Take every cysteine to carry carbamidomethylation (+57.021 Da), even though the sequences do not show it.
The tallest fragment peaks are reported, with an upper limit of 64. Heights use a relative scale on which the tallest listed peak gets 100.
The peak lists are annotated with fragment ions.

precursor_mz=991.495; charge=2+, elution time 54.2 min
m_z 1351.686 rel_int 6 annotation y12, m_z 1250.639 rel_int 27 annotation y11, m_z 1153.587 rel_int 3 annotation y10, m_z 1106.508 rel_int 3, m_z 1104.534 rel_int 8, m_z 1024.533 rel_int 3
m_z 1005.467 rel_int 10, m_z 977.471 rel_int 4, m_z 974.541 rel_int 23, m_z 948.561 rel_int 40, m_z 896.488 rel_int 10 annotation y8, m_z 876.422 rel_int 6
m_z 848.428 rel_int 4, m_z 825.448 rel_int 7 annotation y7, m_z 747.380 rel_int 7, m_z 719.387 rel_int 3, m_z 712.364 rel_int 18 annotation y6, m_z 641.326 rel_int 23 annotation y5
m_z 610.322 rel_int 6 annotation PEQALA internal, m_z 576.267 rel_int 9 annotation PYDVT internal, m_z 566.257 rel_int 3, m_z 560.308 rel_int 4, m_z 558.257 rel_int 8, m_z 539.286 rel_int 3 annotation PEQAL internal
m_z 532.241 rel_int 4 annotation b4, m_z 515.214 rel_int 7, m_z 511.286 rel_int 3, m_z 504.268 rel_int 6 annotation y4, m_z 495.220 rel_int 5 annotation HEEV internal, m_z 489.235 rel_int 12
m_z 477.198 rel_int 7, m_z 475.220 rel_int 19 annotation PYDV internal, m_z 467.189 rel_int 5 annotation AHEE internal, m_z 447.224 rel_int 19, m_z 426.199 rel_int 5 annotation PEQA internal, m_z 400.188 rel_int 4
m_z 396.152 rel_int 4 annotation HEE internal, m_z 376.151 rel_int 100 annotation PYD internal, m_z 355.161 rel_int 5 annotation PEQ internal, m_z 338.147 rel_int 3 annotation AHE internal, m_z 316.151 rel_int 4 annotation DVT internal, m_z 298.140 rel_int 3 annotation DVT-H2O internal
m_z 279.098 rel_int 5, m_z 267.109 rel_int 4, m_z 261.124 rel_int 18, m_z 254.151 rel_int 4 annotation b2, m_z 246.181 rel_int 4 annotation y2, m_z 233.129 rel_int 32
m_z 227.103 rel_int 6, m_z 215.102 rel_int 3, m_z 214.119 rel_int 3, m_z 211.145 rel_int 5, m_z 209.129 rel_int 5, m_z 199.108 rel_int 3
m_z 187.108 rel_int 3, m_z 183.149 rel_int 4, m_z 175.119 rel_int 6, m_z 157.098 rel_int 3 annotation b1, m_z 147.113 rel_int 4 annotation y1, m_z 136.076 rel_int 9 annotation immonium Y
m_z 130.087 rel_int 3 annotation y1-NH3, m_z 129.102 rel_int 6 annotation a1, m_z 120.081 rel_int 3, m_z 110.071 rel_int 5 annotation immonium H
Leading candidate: [Carbamyl]-LPYDVTPEQALAHEEVK
ID confidence: firm
Calculated mass: 1980.9793 Da
Bond coverage: 13 of 16
Observed mass: 1980.975 Da

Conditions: The sample comes from Homo sapiens. Sample conditions: clinical group: histologically normal; time: adult; material: monocytes; extract: basic reversed-phase peptide fractionation; method: basic reversed-phase fractionation, LTQ Orbitrap Velos; fraction: 15. Digestion of the proteins employed trypsin. The technique used to fragment the peptides was HCD.